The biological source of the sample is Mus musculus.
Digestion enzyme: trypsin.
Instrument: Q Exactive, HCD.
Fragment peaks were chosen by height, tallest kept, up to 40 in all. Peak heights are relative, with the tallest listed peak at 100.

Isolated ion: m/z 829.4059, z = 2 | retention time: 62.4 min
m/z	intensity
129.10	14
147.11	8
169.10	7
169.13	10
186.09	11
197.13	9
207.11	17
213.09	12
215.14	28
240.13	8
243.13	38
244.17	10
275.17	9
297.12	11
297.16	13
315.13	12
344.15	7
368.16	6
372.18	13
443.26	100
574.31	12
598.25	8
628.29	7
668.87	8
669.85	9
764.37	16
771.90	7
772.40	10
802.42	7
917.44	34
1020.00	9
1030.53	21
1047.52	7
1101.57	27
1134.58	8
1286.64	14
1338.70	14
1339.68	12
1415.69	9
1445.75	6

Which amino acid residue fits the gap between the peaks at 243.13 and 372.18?
For a gap of 129.05, the match is glutamine (Q) with deamidation, with residue mass 129.04.

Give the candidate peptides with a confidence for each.
LEQ[+0.9840]GQAIDDLMPAQK 99%

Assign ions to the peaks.
129.10 [y1-H2O] | 147.11 [y1] | 169.10 [internal PA] | 186.09 [internal GQ] | 215.14 [a2] | 243.13 [b2] | 275.17 [y2] | 297.16 [internal PAQ] | 315.13 [internal Q[+0.9840]GQ] | 344.15 [internal IDD] | 372.18 [b3] | 443.26 [y4] | 574.31 [y5] | 628.29 [b6] | 802.42 [y7] | 917.44 [y8] | 1030.53 [y9] | 1101.57 [y10] | 1286.64 [y12] | 1415.69 [y13]

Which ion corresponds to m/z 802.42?
It is y7 at m/z 802.42: the last 7 residues (DLMPAQK), charge 1+.

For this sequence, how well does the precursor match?
Calculation gives m/z 829.4087, hence an error of -3.4 ppm.